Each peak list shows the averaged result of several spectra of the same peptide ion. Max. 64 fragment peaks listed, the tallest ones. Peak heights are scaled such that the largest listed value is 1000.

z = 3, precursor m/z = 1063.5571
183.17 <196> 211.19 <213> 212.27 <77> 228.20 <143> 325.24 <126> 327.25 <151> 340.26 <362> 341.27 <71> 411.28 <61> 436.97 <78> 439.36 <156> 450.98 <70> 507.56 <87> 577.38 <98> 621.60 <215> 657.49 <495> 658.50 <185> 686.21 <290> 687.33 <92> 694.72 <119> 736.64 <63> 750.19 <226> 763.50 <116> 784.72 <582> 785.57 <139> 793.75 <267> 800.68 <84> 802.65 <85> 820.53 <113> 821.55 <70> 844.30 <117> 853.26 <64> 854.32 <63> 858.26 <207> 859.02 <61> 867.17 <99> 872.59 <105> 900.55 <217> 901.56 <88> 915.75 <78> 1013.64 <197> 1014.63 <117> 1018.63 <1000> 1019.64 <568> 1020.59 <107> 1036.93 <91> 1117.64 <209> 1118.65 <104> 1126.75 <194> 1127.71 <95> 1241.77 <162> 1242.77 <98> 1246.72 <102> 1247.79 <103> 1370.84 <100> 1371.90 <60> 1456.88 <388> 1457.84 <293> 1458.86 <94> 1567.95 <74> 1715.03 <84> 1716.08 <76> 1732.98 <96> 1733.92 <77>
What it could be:
- LNVLHWHIIDEQSFPLEVPTYPNLWK [99%]
PTMs: none
Formula: C153H222N36O39
Theoretical neutral mass: 3187.6495 Da
Intensity explained: 72%
Assignments: 211.19 b(2)-NH3 | 228.20 b(2) | 327.25 b(3) | 450.98 b(7)²⁺ | 507.56 b(8)²⁺ | 577.38 b(5) | 621.60 b(10)²⁺ | 657.49 y(5) | 658.50 y(5) 13C | 686.21 b(11)²⁺ | 750.19 b(12)²⁺ | 763.50 b(6) | 793.75 b(13)²⁺ or y(13)-H2O²⁺ | 802.65 y(13)²⁺ | 820.53 y(6) | 821.55 y(6) 13C | 858.26 b(14)-H2O²⁺ | 867.17 b(14)²⁺ | 872.59 a(7) | 900.55 b(7) | 901.56 b(7) 13C | 915.75 b(15)²⁺ | 1013.64 b(8) | 1014.63 b(8) 13C | 1018.63 y(8) | 1019.64 y(8) 13C | 1036.93 b(17)²⁺ | 1117.64 y(9) | 1118.65 y(9) 13C | 1126.75 b(9) | 1127.71 b(9) 13C | 1241.77 b(10) | 1242.77 b(10) 13C | 1246.72 y(10) | 1370.84 b(11) | 1371.90 b(11) 13C | 1456.88 y(12) | 1457.84 y(12) 13C | 1567.95 b(13)-H2O | 1732.98 b(14) | 1733.92 b(14) 13C

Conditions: Sample origin: Zea mays. MS2 fragmentation method: HCD. Expect fragment mass errors of up to 0.5 m/z.